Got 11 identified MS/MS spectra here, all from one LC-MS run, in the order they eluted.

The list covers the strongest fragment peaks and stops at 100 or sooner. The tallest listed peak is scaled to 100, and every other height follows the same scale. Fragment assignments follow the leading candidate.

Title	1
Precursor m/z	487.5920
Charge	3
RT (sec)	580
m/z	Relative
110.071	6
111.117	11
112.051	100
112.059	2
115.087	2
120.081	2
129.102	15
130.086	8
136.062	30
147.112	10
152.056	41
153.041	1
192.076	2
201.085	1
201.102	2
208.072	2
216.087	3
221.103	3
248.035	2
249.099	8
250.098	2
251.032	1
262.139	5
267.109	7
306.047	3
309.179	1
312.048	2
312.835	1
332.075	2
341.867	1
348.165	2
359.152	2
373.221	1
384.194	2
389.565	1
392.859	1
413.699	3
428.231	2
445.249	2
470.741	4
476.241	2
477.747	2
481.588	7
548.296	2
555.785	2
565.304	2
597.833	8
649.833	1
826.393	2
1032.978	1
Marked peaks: immonium H = 110.071 | y1-H2O = 129.102 | y1-NH3 = 130.086 | y1 = 147.112 | b2-H2O = 249.099 | y2 = 262.139 | b2 = 267.109 | b5-H2O++ = 309.179 | b3-H2O = 348.165 | y8++ = 413.699 | b8-H2O++ = 470.741 | prec-H2O+++ = 481.588 | y10++ = 548.296 | b10-H2O++ = 555.785 | y11++ = 597.833 | y8 = 826.393
First choice: EHVIREHGVAADK
Estimated confidence: probable
Molecular formula: C62H101N21O20; Intensity explained: 28%; Cleavages seen: 5 of 12

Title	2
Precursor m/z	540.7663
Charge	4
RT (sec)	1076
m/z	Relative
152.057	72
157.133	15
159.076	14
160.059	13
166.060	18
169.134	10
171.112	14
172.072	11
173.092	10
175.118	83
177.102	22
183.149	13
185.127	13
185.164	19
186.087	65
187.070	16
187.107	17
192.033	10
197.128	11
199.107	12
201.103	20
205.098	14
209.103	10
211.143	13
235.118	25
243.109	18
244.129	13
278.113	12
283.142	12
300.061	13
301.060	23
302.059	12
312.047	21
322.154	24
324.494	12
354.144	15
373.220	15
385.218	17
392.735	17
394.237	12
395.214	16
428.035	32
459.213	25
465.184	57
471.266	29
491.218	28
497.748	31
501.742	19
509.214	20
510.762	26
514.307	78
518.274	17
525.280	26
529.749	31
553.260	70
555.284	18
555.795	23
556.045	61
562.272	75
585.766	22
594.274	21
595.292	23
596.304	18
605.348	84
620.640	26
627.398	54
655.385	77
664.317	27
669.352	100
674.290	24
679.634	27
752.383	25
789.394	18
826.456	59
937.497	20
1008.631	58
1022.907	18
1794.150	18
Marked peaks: y1 = 175.118 | internal-GGQ = 243.109 | internal-SGV = 244.129 | y2 = 322.154 | b8++ = 385.218 | y3-CH4SO = 395.214 | y3 = 459.213 | b5 = 471.266 | y9-CH4SO++ = 497.748 | b6-NH3 = 525.280 | y9++ = 529.749 | y10-CH4SO++ = 562.272 | y10-NH3++ = 585.766 | y10++ = 594.274 | y5-CH4SO = 605.348 | a7 = 627.398 | b7 = 655.385 | b14-NH3++ = 664.317 | y5 = 669.352 | y6-CH4SO = 752.383 | b9 = 826.456
First choice: ARSGVAINGFEGGQM[Oxidation]PLHM[Oxidation]R
Estimated confidence: confident
Molecular formula: C90H146N30O28S2; Intensity explained: 39%; Cleavages seen: 10 of 19

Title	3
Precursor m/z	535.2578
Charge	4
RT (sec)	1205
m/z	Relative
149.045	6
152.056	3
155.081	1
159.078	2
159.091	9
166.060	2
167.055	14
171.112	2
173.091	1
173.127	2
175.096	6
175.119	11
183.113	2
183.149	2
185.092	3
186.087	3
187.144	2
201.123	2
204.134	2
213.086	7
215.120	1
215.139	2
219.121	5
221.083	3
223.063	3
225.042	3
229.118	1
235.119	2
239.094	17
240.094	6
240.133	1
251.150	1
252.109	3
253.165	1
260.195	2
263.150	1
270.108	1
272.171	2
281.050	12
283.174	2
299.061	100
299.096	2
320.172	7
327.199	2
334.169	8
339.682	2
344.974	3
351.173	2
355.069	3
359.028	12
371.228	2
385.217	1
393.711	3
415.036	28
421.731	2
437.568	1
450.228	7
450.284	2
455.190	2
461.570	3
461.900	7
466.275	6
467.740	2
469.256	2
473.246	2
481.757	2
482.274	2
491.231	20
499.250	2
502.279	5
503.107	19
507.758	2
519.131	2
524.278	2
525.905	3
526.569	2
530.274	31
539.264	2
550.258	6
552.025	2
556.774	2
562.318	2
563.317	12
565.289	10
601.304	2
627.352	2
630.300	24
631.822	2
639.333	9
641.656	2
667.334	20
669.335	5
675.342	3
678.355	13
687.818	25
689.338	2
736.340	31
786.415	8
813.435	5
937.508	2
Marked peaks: y1 = 175.119 | b3++ = 201.123 | b2-NH3 = 253.165 | b5++ = 334.169 | y4 = 450.228 | y12+++ = 491.231 | y8++ = 499.250 | a4 = 502.279 | b12+++ = 525.905 | b4 = 530.274 | y9++ = 556.774 | y5 = 563.317 | y10++ = 630.300 | b5 = 667.334 | y11++ = 687.818 | y12++ = 736.340
First choice: RLMEHPDFDRYDLSSTR
Estimated confidence: confident
Molecular formula: C91H140N28O30S; Intensity explained: 32%; Cleavages seen: 10 of 16

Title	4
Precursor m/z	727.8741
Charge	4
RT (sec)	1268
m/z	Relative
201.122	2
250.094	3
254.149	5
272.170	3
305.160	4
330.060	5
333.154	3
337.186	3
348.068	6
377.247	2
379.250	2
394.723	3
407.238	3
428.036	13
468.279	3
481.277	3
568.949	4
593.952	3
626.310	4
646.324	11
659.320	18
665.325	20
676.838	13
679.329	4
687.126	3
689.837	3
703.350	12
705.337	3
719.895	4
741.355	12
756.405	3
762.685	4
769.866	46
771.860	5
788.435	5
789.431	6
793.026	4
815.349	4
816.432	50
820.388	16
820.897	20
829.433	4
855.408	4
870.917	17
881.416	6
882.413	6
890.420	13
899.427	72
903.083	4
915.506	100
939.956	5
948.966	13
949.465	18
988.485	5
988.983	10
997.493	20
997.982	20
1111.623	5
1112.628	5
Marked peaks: internal-LS = 201.122 | internal-PVG = 254.149 | internal-VHGL = 407.238 | y3 = 468.279 | y10++ = 626.310 | b7 = 646.324 | y18+++ = 665.325 | y11++ = 676.838 | b8 = 703.350 | y12++ = 741.355 | y13++ = 769.866 | a9 = 788.435 | b9 = 816.432 | y14++ = 820.388 | y14++ 13C = 820.897 | b18++ = 829.433 | y15++ = 870.917 | y16-H2O++ = 890.420 | y16++ = 899.427 | b10 = 915.506 | y17-H2O++ = 939.956 | y17++ = 948.966 | y17++ 13C = 949.465 | y18-H2O++ = 988.485 | y18-NH3++ = 988.983 | y18++ = 997.493 | b12 = 1111.623 | b12 13C = 1112.628
First choice: [Gln->pyro-Glu]-QIAGGVHGLVPVGTTGETSTLSHEEHRR
Estimated confidence: probable
Molecular formula: C123H198N40O42; Intensity explained: 76%; Cleavages seen: 13 of 27

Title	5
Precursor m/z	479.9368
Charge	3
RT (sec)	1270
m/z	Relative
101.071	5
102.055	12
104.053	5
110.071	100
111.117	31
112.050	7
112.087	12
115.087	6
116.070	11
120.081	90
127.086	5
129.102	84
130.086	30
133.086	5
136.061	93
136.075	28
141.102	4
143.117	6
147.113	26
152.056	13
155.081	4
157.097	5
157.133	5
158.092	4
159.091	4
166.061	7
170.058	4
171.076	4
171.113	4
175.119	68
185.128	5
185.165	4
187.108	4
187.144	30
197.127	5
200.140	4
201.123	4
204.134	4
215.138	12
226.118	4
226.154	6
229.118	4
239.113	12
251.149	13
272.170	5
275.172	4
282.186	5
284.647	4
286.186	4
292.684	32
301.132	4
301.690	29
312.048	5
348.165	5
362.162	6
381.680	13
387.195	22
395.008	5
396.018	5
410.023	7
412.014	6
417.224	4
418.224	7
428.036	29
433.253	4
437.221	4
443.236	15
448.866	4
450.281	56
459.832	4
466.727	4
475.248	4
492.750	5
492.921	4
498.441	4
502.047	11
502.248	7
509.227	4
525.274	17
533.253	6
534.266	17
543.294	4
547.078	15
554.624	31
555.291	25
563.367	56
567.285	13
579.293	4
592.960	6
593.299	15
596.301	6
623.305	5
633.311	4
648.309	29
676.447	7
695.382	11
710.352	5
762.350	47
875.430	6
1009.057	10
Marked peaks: immonium E = 102.055 | immonium R-NH3 = 112.087 | immonium F = 120.081 | y1-NH3 = 158.092 | y1 = 175.119 | y4++ = 282.186 | y2-NH3 = 286.186 | b6++ = 381.680 | b3 = 387.195 | y3-NH3 = 433.253 | y3 = 450.281 | b4 = 534.266 | y4 = 563.367 | b5 = 648.309 | y5 = 676.447 | b6 = 762.350 | b7 = 875.430
First choice: RTEFNNLIFKR
Estimated confidence: confident
Molecular formula: C65H104N20O17; Intensity explained: 31%; Cleavages seen: 7 of 10

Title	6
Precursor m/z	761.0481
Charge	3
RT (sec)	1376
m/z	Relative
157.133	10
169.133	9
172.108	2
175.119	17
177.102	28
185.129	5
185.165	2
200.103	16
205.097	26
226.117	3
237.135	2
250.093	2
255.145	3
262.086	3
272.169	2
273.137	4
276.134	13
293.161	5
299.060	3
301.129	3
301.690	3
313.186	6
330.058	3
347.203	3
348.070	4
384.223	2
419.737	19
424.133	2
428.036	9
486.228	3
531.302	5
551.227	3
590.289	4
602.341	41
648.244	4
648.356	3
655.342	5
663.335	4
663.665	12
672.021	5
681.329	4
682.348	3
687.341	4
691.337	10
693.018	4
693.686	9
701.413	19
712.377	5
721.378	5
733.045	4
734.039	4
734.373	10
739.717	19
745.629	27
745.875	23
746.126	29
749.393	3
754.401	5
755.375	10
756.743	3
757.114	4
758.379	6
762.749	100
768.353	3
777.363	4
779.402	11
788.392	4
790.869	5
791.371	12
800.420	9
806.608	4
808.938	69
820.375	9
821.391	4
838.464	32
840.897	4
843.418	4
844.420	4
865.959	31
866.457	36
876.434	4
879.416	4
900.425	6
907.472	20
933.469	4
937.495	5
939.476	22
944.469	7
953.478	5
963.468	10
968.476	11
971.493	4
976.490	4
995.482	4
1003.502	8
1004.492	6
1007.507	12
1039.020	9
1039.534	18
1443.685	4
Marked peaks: y1 = 175.119 | a2 = 177.102 | b2 = 205.097 | b3 = 276.134 | y5-NH3++ = 293.161 | y7++ = 419.737 | y4 = 531.302 | b5 = 551.227 | y5 = 602.341 | b6-NH3 = 648.244 | y11++ = 655.342 | internal-PIREAD = 682.348 | y18+++ = 693.018 | y6 = 701.413 | prec-CH4SO+++ = 739.717 | prec-NH3+++ = 755.375 | b14++ = 790.869 | y14-NH3++ = 800.420 | y14++ = 808.938 | y7 = 838.464 | y15++ = 865.959 | y15++ 13C = 866.457 | y16-CH4SO++ = 907.472 | y16++ = 939.476 | y17++ = 1003.502 | y9-NH3 = 1007.507 | y18++ = 1039.020 | b13 = 1443.685
First choice: GFAQM[Oxidation]NPPIREADHVAGIWR
Estimated confidence: confident
Molecular formula: C101H153N31O28S; Intensity explained: 47%; Cleavages seen: 11 of 19

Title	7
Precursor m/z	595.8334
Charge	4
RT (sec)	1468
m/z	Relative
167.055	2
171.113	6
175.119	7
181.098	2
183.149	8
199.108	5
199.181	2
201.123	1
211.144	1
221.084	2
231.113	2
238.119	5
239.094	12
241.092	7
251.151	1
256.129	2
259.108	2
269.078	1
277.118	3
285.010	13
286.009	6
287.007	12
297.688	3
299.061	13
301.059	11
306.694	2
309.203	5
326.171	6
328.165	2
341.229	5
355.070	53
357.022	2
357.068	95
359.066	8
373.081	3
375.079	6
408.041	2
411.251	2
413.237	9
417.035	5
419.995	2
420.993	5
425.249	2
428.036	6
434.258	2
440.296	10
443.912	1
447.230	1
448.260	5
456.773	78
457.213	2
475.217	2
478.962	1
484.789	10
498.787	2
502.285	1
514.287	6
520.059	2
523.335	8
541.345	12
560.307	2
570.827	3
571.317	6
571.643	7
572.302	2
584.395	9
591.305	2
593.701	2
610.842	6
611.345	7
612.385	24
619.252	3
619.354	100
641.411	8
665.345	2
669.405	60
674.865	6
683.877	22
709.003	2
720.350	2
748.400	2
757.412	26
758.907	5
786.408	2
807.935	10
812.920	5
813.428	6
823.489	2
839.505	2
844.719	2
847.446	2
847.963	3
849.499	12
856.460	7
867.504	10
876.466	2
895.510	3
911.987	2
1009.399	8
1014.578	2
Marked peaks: internal-GI = 171.113 | y1 = 175.119 | internal-PT-H2O = 181.098 | internal-PI-CO = 183.149 | internal-PT = 199.108 | internal-VT = 201.123 | internal-PI = 211.144 | internal-GPT-H2O = 238.119 | internal-GPT = 256.129 | internal-FE-H2O = 259.108 | internal-FE = 277.118 | b6-H2O++ = 297.688 | b6++ = 306.694 | internal-PID = 326.171 | b3 = 341.229 | y11+++ = 413.237 | b9-H2O++ = 425.249 | b9++ = 434.258 | b4 = 440.296 | y8-NH3++ = 448.260 | y8++ = 456.773 | internal-PTFE = 475.217 | b10-H2O++ = 498.787 | y9++ = 514.287 | b5-H2O = 523.335 | b5 = 541.345 | y5 = 560.307 | y10++ = 570.827 | y15+++ = 571.317 | y11-NH3++ = 610.842 | y11-NH3++ 13C = 611.345 | b6 = 612.385 | y11++ = 619.354 | a7 = 641.411 | b7 = 669.405 | y12-H2O++ = 674.865 | y12++ = 683.877 | y13-H2O++ = 748.400 | y13++ = 757.412 | y14++ = 807.935 | a9 = 839.505 | y15-H2O++ = 847.446 | b9-H2O = 849.499 | y15++ = 856.460 | b9 = 867.504 | y16-NH3++ = 876.466 | y8-NH3 = 895.510 | y17-NH3++ = 911.987 | b10 = 1014.578
First choice: RALVTAGPTFEPIDPVRGITNR
Estimated confidence: confident
Molecular formula: C105H174N32O31; Intensity explained: 59%; Cleavages seen: 14 of 21

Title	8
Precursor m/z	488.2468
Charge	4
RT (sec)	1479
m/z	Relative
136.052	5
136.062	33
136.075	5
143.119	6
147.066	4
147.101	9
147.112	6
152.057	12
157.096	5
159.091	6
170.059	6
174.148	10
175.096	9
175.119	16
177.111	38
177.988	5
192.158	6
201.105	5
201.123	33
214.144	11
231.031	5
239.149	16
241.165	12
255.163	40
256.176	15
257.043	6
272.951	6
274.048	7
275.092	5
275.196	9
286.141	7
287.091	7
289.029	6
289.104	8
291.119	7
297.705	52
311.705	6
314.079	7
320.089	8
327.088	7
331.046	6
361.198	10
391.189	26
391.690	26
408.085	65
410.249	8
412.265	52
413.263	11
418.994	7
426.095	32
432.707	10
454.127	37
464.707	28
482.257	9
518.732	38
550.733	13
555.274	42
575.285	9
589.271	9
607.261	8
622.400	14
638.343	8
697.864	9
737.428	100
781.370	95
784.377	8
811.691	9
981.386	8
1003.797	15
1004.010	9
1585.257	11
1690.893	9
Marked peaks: immonium W = 159.091 | y1 = 175.119 | b2-NH3 = 239.149 | b5++ = 255.163 | b2 = 256.176 | internal-DLG = 286.141 | b6++ = 311.705 | internal-GDM[Oxidation] = 320.089 | y2 = 361.198 | y6++ = 391.189 | internal-RVGP = 410.249 | b4 = 412.265 | y7-CH4SO++ = 432.707 | y7++ = 464.707 | y9-CH4SO++ = 518.732 | y9++ = 550.733 | y4 = 555.274 | internal-PEGHW = 607.261 | b6 = 622.400 | b7 = 737.428 | y6 = 781.370
First choice: VRVGPLDLGDM[Oxidation]PEGHWR
Estimated confidence: confident
Molecular formula: C85H132N26O25S; Intensity explained: 46%; Cleavages seen: 11 of 16

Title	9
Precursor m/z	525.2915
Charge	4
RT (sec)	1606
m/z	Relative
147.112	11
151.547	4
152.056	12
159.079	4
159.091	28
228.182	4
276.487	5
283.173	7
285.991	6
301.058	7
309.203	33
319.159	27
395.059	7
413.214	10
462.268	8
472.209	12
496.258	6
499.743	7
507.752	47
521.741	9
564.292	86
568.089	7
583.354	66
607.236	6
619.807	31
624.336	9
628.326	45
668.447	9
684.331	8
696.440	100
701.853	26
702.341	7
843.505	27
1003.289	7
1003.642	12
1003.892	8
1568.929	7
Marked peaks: y1 = 147.112 | b5-H2O++ = 283.173 | y3 = 319.159 | y10++ = 507.752 | y11++ = 564.292 | b5 = 583.354 | y12-NH3++ = 619.807 | y12++ = 628.326 | a6 = 668.447 | b6 = 696.440 | y13++ = 701.853 | b7 = 843.505
First choice: IRIEALFQLGRGPQAEGDK
Estimated confidence: probable
Molecular formula: C92H152N28O28; Intensity explained: 67%; Cleavages seen: 7 of 18

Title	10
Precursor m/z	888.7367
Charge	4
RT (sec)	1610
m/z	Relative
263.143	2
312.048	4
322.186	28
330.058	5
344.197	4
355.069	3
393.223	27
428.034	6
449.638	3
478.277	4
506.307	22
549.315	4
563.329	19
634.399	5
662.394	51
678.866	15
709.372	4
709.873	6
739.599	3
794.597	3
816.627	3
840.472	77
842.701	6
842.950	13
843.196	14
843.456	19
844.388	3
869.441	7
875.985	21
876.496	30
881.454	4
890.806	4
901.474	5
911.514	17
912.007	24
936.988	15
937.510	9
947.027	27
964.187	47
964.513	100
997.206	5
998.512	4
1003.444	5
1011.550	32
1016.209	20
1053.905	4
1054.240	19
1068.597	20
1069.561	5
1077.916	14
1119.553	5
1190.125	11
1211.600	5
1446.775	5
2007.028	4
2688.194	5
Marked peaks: b3 = 322.186 | y5++ = 344.197 | b4 = 393.223 | b5 = 506.307 | b6 = 563.329 | a7 = 634.399 | b7 = 662.394 | y12++ = 678.866 | b15++ = 709.372 | b15++ 13C = 709.873 | y15++ = 840.472 | y33++++ = 842.701 | y33++++ 13C = 842.950 | y33++++ 13C2 = 843.196 | y16++ = 875.985 | b19++ = 901.474 | y17++ = 911.514 | b20++ = 936.988 | y18++ = 947.027 | y29+++ = 997.206 | y19++ = 1011.550 | y30+++ = 1016.209 | y31+++ = 1053.905 | y22++ = 1190.125
First choice: IAHALGVPAGASKDEIEAAAPLIPIVTSGDRIQDR
Estimated confidence: probable
Molecular formula: C155H259N45O50; Intensity explained: 54%; Cleavages seen: 15 of 34

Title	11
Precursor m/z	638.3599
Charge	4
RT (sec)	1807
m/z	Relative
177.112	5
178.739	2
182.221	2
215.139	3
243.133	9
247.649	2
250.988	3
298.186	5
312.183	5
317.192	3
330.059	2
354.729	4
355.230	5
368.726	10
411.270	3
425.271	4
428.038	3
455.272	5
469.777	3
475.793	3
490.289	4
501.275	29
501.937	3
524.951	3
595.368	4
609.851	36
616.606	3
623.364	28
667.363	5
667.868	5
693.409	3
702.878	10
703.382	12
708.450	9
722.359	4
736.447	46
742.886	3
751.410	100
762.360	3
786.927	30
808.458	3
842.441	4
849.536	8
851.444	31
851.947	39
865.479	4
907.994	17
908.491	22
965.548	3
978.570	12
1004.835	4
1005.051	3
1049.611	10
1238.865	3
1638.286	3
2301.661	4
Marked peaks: internal-LE-CO = 215.139 | internal-LE = 243.133 | b6++ = 312.183 | y3 = 317.192 | b7++ = 368.726 | b8++ = 425.271 | b4 = 455.272 | y14+++ = 501.275 | y15+++ = 524.951 | a6 = 595.368 | y11++ = 609.851 | b6 = 623.364 | y12++ = 667.363 | y12++ 13C = 667.868 | y13++ = 702.878 | y13++ 13C = 703.382 | a7 = 708.450 | b7 = 736.447 | y14-NH3++ = 742.886 | y14++ = 751.410 | y15++ = 786.927 | y16-H2O++ = 842.441 | b8 = 849.536 | y16++ = 851.444 | y16++ 13C = 851.947 | y17++ = 907.994 | y17++ 13C = 908.491 | b9 = 978.570 | b10 = 1049.611
First choice: IGRQPAILEAPADFGRELSVIAAR
Estimated confidence: probable
Molecular formula: C113H188N34O33; Intensity explained: 85%; Cleavages seen: 10 of 23

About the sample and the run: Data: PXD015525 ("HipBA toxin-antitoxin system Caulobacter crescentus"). The sample material stems from Caulobacter vibrioides NA1000. Experimental condition: strain: NA1000; material: cells; genotype: wild type; time: exponential phase; medium: PYE; extract: SCX fraction, IMAC phosphopeptide enrichment. Proteins were digested with trypsin. The instrument was Q Exactive, and the fragmentation method was HCD.